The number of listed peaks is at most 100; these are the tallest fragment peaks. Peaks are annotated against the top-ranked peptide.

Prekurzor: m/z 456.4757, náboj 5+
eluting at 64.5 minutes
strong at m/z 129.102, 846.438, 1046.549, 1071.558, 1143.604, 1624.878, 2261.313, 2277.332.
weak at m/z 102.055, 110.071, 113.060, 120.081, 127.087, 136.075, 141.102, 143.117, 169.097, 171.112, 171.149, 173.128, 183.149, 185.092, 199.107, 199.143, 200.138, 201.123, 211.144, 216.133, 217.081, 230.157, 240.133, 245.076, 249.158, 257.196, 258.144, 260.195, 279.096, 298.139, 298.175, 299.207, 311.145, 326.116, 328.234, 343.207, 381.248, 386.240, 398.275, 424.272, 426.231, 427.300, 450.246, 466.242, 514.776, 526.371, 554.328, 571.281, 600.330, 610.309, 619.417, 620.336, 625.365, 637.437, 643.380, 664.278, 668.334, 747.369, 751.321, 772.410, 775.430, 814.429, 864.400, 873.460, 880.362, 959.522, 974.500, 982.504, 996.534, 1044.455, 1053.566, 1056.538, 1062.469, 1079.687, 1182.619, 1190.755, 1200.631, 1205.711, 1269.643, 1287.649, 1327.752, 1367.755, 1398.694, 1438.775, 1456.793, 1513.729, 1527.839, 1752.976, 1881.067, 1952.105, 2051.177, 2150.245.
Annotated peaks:
immonium E 102.055
b2-NH3 211.144
y3-H2O 240.133
y5-NH3²⁺ 249.158
y3 258.144
internal PAE 298.139
internal VAK 299.207
internal AKK 328.234
b4-NH3 381.248
y4 386.240
b4 398.275
internal KPAE 426.231
internal VAKK 427.300
b5 526.371
internal PAEKK 554.328
y11²⁺ 600.330
y6-H2O 625.365
b6-NH3 637.437
y6 643.380
y7 772.410
y8 873.460
y9 974.500
y10-H2O 1053.566
y10 1071.558
b10 1079.687
y11-NH3 1182.619
b11-NH3 1190.755
y12 1327.752
y13-H2O 1438.775
y13 1456.793
y14 1527.839
y15 1624.878
y16 1752.976
y17 1881.067
y18 1952.105
y19 2051.177
y20 2150.245
Sequences that fit:
#1 KVVAKKPAEKKPTTEEKKPAA	secure
Formula: C102H180N28O30; Backbone bonds with an ion: 17 of 20; Species: Mus musculus
Likely interfering peptide: ISKQEYDESGPSIVHRKC[+57.0215]F, 5+, precursor 456.83. Ions: b2 201.123, y2 326.116, y4 610.309, y5 747.369, y6 846.438, b7 864.400, y7 959.522, y8 1046.549, y9 1143.604, y10 1200.631, y11 1287.649

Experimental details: In terms of species, the sample is from Mus musculus. No protease was added before measurement. Recorded on Q Exactive.